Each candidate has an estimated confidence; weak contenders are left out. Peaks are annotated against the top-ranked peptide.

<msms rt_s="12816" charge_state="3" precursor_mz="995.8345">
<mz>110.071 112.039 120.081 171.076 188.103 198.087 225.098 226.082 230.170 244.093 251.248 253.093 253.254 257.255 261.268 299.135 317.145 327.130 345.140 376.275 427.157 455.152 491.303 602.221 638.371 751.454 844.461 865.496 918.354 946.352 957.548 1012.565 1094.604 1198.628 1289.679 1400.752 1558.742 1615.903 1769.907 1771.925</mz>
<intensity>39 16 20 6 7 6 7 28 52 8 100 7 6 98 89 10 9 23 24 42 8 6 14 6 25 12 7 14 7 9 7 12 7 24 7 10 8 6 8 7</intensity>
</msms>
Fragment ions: cleaved tag (230.170); y1 (376.275); Imm-H (110.071); b2-H2O (226.082); y3 (638.371); b3 (345.140); y8 (1198.628); b3-H2O (327.130); Imm-F (120.081); y5 (865.496); y2 (491.303); y6 (1012.565); y4 (751.454); b8 (946.352); a3 (317.145); b2 (244.093); a8 (918.354); internal-SDDH (455.152)
Rank 1: (ac)-SNTFSDDHIEELK(tmt)DAFNLFDK(tmt)
How sure: 99%
Close rivals: none in contention
Mods: acetylation on the N-terminus, a TMT 6/10/11-plex tag on K13 and a TMT 6/10/11-plex tag on K21 | Monoisotopic mass: 2984.4809 Da | Precursor mass error: +0.2 ppm | Protein: EF-hand domain-containing protein (MGAL_10B058419, A0A8B6FTZ1) | Residues whose order the peaks leave open: S1-N2, F4-H8, I9-K13, D14-A15

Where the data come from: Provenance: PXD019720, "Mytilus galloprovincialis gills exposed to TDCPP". Species: Mytilus galloprovincialis. Digestion protease: trypsin. Instrument = LTQ Orbitrap Elite.